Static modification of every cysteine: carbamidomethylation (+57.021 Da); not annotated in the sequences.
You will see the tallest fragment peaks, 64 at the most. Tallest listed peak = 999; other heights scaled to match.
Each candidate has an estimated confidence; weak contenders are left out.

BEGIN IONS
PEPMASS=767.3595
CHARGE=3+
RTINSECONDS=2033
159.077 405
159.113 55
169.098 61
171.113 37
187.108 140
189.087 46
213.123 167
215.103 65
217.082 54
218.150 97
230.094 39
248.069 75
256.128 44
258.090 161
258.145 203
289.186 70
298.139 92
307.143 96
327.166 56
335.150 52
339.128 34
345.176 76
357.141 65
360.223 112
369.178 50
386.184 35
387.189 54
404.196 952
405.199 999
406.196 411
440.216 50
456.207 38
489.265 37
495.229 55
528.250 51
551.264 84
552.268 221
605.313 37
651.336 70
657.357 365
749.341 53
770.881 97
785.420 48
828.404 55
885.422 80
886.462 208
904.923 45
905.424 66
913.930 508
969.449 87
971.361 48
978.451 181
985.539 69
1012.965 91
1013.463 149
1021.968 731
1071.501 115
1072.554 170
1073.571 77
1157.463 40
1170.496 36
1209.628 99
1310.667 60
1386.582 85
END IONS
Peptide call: SAVSEGNDTETHSVTQPAEAAAK
Confidence: very strong
Other contenders: none close
Mods: none
Theoretical neutral mass: 2299.0564 Da
Matched intensity: 55%
Bonds covered: 18 of 22
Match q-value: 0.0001
Precursor neutral mass: 2299.057 Da
Fragment ions: {"1021.968": "y20^2", "913.930": "y18^2", "159.077": "b2", "657.357": "y7", "886.462": "y9", "258.145": "b3", "978.451": "y19^2", "1072.554": "y11", "1013.463": "y20-NH3^2", "187.108": "internal VS", "1071.501": "y21^2", "360.223": "y4", "1209.628": "y12", "218.150": "y2", "770.881": "y15^2", "298.139": "internal PAE", "1012.965": "y20-H2O^2", "969.449": "y19-H2O^2", "885.422": "y17^2", "345.176": "b4", "289.186": "y3", "985.539": "y10", "905.424": "y18-NH3^2", "169.098": "internal PA", "1310.667": "y13", "327.166": "b4-H2O", "828.404": "y16^2", "159.113": "internal VS-CO", "217.082": "internal SE", "387.189": "internal AVSE", "440.216": "internal PAEAA", "369.178": "internal PAEA", "785.420": "y8", "189.087": "internal SE-CO", "904.923": "y18-H2O^2", "456.207": "b5-H2O", "489.265": "y5", "171.113": "internal AV", "605.313": "y12^2"}

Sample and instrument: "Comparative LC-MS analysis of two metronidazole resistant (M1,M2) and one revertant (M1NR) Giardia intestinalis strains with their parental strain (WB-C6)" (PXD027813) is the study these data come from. Sampled organism(s): Giardia lamblia ATCC 50803. Conditions of this sample: material: trophozoite cells; medium: TYI-S-33; strain: WB-C6; genotype: parental, metronidazole sensitive. Enzyme used for proteolysis: trypsin. For these measurements the instrument was Q Exactive Plus and fragmentation was done by HCD.